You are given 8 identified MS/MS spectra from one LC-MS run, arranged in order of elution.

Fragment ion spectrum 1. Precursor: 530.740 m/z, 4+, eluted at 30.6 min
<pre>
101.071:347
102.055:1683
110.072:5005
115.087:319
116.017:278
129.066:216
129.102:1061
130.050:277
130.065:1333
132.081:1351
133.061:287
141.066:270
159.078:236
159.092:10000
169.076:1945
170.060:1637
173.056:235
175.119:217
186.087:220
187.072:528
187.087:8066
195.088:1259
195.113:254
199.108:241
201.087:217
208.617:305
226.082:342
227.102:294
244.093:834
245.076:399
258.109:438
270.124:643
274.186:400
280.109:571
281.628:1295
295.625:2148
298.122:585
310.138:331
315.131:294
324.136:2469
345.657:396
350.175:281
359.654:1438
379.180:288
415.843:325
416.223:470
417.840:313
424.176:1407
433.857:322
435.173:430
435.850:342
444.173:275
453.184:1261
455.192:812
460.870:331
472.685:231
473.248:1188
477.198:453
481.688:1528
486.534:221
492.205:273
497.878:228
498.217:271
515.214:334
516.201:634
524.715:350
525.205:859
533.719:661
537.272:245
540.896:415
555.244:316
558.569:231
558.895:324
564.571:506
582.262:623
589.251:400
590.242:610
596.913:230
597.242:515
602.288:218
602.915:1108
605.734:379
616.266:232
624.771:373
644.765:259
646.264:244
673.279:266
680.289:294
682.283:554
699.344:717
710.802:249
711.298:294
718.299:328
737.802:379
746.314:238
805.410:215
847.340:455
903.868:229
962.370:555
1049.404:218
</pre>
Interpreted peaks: 101.071 [immonium Q], 102.055 [immonium E], 110.072 [immonium H], 175.119 [y1], 208.617 [y4^2+], 350.175 [y7^2+], 416.223 [y4], 473.248 [y5], 582.262 [b10^2+], 602.288 [y6], 699.344 [y7], 710.802 [b12^2+], 711.298 [b12^2+ isotope]
Putative IDs: {"LPHGGQC(+57.02)RPC(+57.02)PC(+57.02)PEGPGSR picked at isotope +1": "very likely"}
Molecular formula: C85H135N31O27S3 | Cleavages seen: 6 of 18

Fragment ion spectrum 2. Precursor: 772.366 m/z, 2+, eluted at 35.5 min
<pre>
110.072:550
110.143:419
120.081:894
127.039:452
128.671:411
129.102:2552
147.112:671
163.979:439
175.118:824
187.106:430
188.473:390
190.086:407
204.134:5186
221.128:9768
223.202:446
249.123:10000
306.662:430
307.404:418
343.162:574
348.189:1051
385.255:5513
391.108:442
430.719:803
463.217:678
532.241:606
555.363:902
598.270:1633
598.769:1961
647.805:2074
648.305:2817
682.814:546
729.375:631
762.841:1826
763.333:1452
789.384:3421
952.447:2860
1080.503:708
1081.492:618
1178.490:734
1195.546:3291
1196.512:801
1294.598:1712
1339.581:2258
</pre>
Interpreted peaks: 120.081 [immonium F], 129.102 [y1-18], 147.112 [y1], 187.106 [y2-17], 204.134 [y2], 221.128 [a2], 249.123 [b2], 343.162 [int(VDQ)], 348.189 [b3], 463.217 [b4], 532.241 [y9-17^2+], 598.270 [y10^2+], 598.769 [y10^2+ isotope], 647.805 [y11^2+], 648.305 [y11^2+ isotope], 789.384 [y7], 952.447 [y8], 1080.503 [y9], 1294.598 [y11], 1339.581 [b11]
Putative IDs: {"TFVDQYGQREDGK picked at isotope +1": "near certain"}
Molecular formula: C66H99N19O24 | Cleavages seen: 7 of 12

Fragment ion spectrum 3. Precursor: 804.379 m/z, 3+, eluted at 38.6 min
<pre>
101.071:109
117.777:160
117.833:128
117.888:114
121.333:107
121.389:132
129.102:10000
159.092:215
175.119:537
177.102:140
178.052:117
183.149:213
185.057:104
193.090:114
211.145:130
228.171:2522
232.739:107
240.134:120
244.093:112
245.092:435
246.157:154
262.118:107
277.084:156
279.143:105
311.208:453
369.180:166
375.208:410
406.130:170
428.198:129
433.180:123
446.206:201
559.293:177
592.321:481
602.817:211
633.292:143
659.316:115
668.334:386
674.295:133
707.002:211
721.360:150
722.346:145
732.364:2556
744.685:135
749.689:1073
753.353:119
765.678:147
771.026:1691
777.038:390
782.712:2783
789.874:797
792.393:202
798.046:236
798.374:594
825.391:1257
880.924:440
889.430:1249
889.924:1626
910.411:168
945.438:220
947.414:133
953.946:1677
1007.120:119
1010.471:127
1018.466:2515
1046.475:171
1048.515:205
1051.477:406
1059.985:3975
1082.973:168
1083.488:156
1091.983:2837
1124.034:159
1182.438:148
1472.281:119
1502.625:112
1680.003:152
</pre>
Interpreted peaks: 101.071 [immonium Q], 175.119 [y1], 211.145 [b2-17], 228.171 [b2], 244.093 [int(DQ)], 246.157 [y2], 277.084 [int(M(+15.99)E)], 311.208 [b3-64], 375.208 [b3], 406.130 [int(M(+15.99)EE)], 592.321 [y5], 602.817 [y10^2+], 633.292 [b5], 668.334 [y11^2+], 721.360 [y6], 732.364 [y12^2+], 771.026 [y19^3+], 782.712 [precursor-64^3+], 789.874 [y13^2+], 792.393 [y7], 798.046 [precursor-18^3+], 798.374 [precursor-17^3+], 825.391 [y14^2+], 880.924 [y15-17^2+], 889.430 [y15^2+], 889.924 [y15^2+ isotope], 945.438 [b16^2+], 947.414 [b8], 953.946 [y16^2+], 1018.466 [y17^2+], 1048.515 [y9], 1059.985 [y18-64^2+], 1083.488 [y18-17^2+], 1091.983 [y18^2+]
Putative IDs: {"VKM(+15.99)EEQADQMRQQAEAFQAR picked at isotope +1": "near certain"}
Molecular formula: C98H160N32O35S2 | Cleavages seen: 17 of 19

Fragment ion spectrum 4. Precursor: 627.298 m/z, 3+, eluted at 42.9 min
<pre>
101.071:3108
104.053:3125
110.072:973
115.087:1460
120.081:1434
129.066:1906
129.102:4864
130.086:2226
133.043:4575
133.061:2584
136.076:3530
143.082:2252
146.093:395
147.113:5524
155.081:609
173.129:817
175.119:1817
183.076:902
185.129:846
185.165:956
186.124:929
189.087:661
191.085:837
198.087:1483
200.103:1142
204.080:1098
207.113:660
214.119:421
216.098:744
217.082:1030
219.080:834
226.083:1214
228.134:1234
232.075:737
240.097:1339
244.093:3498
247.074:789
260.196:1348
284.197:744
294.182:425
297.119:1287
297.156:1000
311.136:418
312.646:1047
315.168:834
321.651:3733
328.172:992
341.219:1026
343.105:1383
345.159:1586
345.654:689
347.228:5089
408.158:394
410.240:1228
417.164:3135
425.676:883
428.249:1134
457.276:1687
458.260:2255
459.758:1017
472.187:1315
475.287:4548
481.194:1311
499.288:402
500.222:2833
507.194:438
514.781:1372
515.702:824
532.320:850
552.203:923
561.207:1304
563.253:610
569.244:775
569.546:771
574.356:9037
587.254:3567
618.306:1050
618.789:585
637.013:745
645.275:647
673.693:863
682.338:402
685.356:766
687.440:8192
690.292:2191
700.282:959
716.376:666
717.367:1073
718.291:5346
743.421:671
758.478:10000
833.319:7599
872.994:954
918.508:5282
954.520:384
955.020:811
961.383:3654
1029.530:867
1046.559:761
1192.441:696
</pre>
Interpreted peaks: 101.071 [immonium Q], 104.053 [immonium M], 129.102 [y1-18], 130.086 [y1-17], 133.043 [immonium C(cam)], 147.113 [y1], 185.129 [int(AL)], 191.085 [int(SM-28)], 198.087 [int(QS-18)], 204.080 [int(C(+57.02)A-28)], 216.098 [int(QS)], 219.080 [int(SM)], 228.134 [int(VQ)], 232.075 [int(C(+57.02)A)], 244.093 [int(DQ)], 247.074 [int(MD)], 260.196 [y2], 284.197 [int(ALV)], 297.156 [int(VQS-18)], 315.168 [int(VQS)], 328.172 [b3], 341.219 [int(LVQ)], 345.159 [int(C(+57.02)AL)], 347.228 [y3], 408.158 [b8-18^2+], 417.164 [b8^2+], 428.249 [int(LVQS)], 457.276 [y4-18], 458.260 [y4-17], 459.758 [y8^2+], 472.187 [b9-18^2+], 475.287 [y4], 481.194 [b9^2+], 500.222 [b5], 514.781 [y9-18^2+], 552.203 [b10-18^2+], 561.207 [b10^2+], 569.244 [b6-18], 574.356 [y5], 587.254 [b6], 687.440 [y6], 700.282 [b7-18], 718.291 [b7], 758.478 [y7], 833.319 [b8], 918.508 [y8], 961.383 [b9], 1029.530 [y9-17], 1046.559 [y9], 1192.441 [b11]
Putative IDs: {"GNRGDSMDQC(+57.02)ALVQSIK picked at isotope +1": "near certain"}
Molecular formula: C74H127N25O28S2 | Cleavages seen: 13 of 16

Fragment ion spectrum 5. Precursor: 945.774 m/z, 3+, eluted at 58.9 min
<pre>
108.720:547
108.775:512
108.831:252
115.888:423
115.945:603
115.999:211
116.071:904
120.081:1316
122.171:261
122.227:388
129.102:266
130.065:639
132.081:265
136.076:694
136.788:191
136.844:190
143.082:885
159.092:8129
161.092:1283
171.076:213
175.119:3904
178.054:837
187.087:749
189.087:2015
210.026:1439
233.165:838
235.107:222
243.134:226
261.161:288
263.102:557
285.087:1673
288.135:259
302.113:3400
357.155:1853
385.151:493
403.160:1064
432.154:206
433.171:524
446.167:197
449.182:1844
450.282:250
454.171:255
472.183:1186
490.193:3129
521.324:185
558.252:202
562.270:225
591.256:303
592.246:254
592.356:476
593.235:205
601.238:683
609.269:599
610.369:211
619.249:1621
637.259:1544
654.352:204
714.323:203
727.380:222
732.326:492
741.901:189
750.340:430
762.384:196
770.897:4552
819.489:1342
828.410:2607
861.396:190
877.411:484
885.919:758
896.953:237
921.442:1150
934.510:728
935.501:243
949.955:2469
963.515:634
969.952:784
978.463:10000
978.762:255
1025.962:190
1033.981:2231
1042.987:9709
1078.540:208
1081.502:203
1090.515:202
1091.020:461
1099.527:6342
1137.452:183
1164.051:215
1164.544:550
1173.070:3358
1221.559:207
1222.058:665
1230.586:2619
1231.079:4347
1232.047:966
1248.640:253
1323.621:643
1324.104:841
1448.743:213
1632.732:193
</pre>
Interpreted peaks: 120.081 [immonium F], 143.082 [int(AA)], 159.092 [immonium W], 161.092 [a2], 171.076 [b2-18], 175.119 [y1], 189.087 [b2], 235.107 [int(SF)], 243.134 [int(IE)], 261.161 [y4^2+], 263.102 [int(DF)], 288.135 [int(TW)], 302.113 [int(WD)], 357.155 [b3-18], 385.151 [int(TWD-18)], 403.160 [int(TWD)], 449.182 [int(WDF)], 450.282 [y3], 472.183 [b4-18], 490.193 [b4], 521.324 [y4], 562.270 [int(WDFI)], 592.356 [y5], 609.269 [a5], 619.249 [b5-18], 637.259 [b5], 727.380 [y12^2+], 732.326 [b6-18], 750.340 [b6], 762.384 [y13-17^2+], 770.897 [y13^2+], 819.489 [y7], 828.410 [y14^2+], 877.411 [y15-17^2+], 885.919 [y15^2+], 921.442 [y16^2+], 934.510 [y8], 949.955 [y17^2+], 969.952 [y18-17^2+], 978.463 [y18^2+], 1033.981 [y19-18^2+], 1042.987 [y19^2+], 1090.515 [y20-18^2+], 1091.020 [y20-17^2+], 1099.527 [y20^2+], 1164.051 [y21-18^2+], 1164.544 [y21-17^2+], 1173.070 [y21^2+], 1221.559 [y22-18^2+], 1222.058 [y22-17^2+], 1230.586 [y22^2+], 1231.079 [y22^2+ isotope], 1323.621 [y23^2+]
Putative IDs: {"STWDFIEGGADDSFTRDDNIAAFKR picked at isotope +1": "near certain"}
Molecular formula: C124H180N34O43 | Cleavages seen: 18 of 24

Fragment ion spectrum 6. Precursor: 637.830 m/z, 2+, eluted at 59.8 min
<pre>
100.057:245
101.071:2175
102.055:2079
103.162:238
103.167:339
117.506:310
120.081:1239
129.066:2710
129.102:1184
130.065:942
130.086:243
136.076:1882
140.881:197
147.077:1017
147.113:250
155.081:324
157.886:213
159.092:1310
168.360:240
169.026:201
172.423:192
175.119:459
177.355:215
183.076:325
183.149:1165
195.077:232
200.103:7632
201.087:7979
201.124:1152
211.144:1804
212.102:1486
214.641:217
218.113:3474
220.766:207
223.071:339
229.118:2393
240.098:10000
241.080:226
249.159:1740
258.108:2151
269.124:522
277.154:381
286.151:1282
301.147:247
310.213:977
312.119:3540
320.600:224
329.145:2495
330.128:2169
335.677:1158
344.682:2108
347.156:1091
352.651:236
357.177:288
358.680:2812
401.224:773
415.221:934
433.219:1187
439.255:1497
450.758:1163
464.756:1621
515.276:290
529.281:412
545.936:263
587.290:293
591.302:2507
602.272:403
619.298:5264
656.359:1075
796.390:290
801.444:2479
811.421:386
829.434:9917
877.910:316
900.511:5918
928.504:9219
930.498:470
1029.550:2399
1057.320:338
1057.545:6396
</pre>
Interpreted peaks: 101.071 [immonium Q], 102.055 [a1], 120.081 [immonium F], 159.092 [immonium W], 183.149 [int(PL-28)], 200.103 [y2-18], 201.087 [y2-17], 201.124 [int(VE-28)], 211.144 [int(PL)], 218.113 [y2], 229.118 [int(VE)], 240.098 [int(EQ-18)], 258.108 [int(EQ)], 269.124 [b2-17], 286.151 [b2], 310.213 [int(PLV)], 329.145 [y3-18], 330.128 [y3-17], 347.156 [y3], 357.177 [int(VEQ)], 358.680 [b5^2+], 415.221 [b6^2+], 433.219 [b3], 439.255 [int(PLVE)], 464.756 [b7^2+], 529.281 [b8^2+], 591.302 [a4], 602.272 [b4-17], 619.298 [b4], 656.359 [y6], 801.444 [a6], 811.421 [b6-18], 829.434 [b6], 900.511 [a7], 928.504 [b7], 1029.550 [a8], 1057.545 [b8]
Putative IDs: {"ERFWPLVEQA": "near certain"}
Molecular formula: C60H87N15O16 | Cleavages seen: 7 of 9

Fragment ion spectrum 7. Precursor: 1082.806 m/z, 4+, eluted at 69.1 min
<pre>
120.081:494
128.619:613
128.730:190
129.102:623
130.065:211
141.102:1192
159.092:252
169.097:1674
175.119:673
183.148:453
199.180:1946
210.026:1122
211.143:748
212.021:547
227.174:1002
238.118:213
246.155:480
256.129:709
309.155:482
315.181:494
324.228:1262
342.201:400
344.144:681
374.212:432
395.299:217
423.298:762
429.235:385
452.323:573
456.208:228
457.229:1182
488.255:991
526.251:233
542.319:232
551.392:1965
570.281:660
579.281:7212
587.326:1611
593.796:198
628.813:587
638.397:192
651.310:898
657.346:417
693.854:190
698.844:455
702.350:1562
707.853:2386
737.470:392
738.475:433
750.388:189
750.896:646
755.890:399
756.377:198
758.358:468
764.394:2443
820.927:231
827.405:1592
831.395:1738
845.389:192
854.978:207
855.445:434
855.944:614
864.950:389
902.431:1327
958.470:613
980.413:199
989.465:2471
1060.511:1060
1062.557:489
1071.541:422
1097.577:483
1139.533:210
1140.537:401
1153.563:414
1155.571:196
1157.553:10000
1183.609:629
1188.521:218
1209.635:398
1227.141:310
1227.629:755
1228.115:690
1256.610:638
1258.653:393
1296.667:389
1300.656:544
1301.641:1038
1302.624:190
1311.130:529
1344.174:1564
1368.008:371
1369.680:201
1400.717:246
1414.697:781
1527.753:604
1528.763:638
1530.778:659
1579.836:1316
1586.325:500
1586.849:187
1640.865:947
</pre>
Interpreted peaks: 120.081 [immonium F], 141.102 [int(PA-28)], 159.092 [immonium W], 169.097 [int(PA)], 175.119 [y1], 183.148 [int(PL-28)], 199.180 [a2], 211.143 [int(PL)], 227.174 [b2], 238.118 [int(PAS-18)], 246.155 [y2], 256.129 [int(PAS)], 315.181 [int(WK)], 324.228 [int(PLL)], 342.201 [b3], 344.144 [int(LDD)], 374.212 [y3], 423.298 [int(PLLV)], 429.235 [a4], 452.323 [int(KPLL)], 456.208 [int(PASAE)], 457.229 [b4], 488.255 [y4], 570.281 [y11-18^2+], 579.281 [y11^2+], 587.326 [y5], 628.813 [y12^2+], 657.346 [b6], 698.844 [b12-18^2+], 702.350 [y6], 707.853 [b12^2+], 755.890 [b13-17^2+], 758.358 [int(PRDQFN)], 764.394 [b13^2+], 820.927 [b14^2+], 831.395 [y7], 855.445 [b15-18^2+], 855.944 [b15-17^2+], 902.431 [y8], 989.465 [y9], 1060.511 [y10], 1097.577 [y20^2+], 1139.533 [y11-18], 1140.537 [y11-17], 1157.553 [y11], 1183.609 [y22^2+], 1227.141 [y23^2+], 1256.610 [y12], 1300.656 [b11], 1301.641 [b23-18^2+], 1344.174 [y25^2+], 1400.717 [y26^2+], 1414.697 [b12], 1579.836 [y15], 1640.865 [b14]
Putative IDs: {"ILDDLSPRDQFNLISFSGDATQWKPLLVPASAEDVNQAR picked at isotope +1": "near certain"}
Molecular formula: C192H300N52O62 | Cleavages seen: 24 of 38

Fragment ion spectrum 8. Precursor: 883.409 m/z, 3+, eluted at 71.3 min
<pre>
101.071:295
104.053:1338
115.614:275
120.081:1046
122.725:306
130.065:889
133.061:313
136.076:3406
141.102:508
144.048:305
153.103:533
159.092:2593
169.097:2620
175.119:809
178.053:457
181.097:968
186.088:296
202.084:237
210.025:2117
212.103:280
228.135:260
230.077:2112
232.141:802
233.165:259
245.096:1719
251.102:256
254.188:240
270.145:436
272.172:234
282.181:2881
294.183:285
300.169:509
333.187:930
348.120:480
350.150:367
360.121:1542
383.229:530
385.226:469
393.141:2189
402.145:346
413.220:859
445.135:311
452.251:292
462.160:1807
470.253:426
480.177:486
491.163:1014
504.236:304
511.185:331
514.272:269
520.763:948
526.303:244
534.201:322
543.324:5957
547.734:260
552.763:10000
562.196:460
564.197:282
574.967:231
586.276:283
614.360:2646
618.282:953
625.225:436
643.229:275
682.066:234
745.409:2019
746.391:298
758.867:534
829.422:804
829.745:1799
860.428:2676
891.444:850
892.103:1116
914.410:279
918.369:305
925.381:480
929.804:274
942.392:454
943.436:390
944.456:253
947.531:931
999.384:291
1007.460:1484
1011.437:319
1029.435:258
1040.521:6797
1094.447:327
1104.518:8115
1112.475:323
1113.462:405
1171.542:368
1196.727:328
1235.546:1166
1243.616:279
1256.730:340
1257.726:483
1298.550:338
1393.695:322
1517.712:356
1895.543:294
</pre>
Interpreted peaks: 104.053 [immonium M], 136.076 [immonium Y], 141.102 [int(PA-28)], 159.092 [immonium W], 169.097 [int(PA)], 175.119 [y1], 202.084 [a2], 230.077 [b2], 232.141 [y2], 245.096 [int(PM(+15.99))], 251.102 [int(YS)], 270.145 [int(TPA)], 282.181 [int(PAL)], 300.169 [int(WL)], 333.187 [y3], 350.150 [int(YW)], 360.121 [int(PM(+15.99)D)], 383.229 [int(TPAL)], 393.141 [b3], 413.220 [int(PALM)], 462.160 [b4-18], 480.177 [b4], 491.163 [int(MPM(+15.99)D)], 504.236 [y9^2+], 520.763 [y10-64^2+], 526.303 [y5-17], 543.324 [y5], 552.763 [y10^2+], 562.196 [int(PM(+15.99)DMA)], 614.360 [y6], 618.282 [y11^2+], 625.225 [b5-18], 643.229 [b5], 745.409 [y7], 758.867 [y14^2+], 860.428 [y8], 925.381 [b7-17], 942.392 [b7], 1007.460 [y9], 1029.435 [b8], 1040.521 [y10-64], 1104.518 [y10], 1112.475 [b9-18], 1113.462 [b9-17], 1235.546 [y11], 1298.550 [b11]
Putative IDs: {"NDYSYWLSTPALMPM(+15.99)DMAPITGR picked at isotope +2": "near certain"}
Molecular formula: C117H176N28O36S3 | Cleavages seen: 18 of 22

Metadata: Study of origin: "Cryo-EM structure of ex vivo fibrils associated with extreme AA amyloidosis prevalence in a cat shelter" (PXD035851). The origin of the sample is Felis catus. AA amyloid fibrils were extracted post-mortem from the kidney of a domestic short hair cat that died of renal failure in a shelter with high AA amyloidosis prevalence. The fibril extract was analysed by cryo-EM for structure and by LC-MS/MS to identify the fibril protein (serum amyloid A). There is a single proteomics run and no comparison groups. The sample: strain: domestic short hair; material: kidney; health: AA amyloidosis with renal failure; setting: animal shelter. The digesting enzyme was trypsin. Tandem mass spectra were obtained on Q Exactive by means of HCD fragmentation.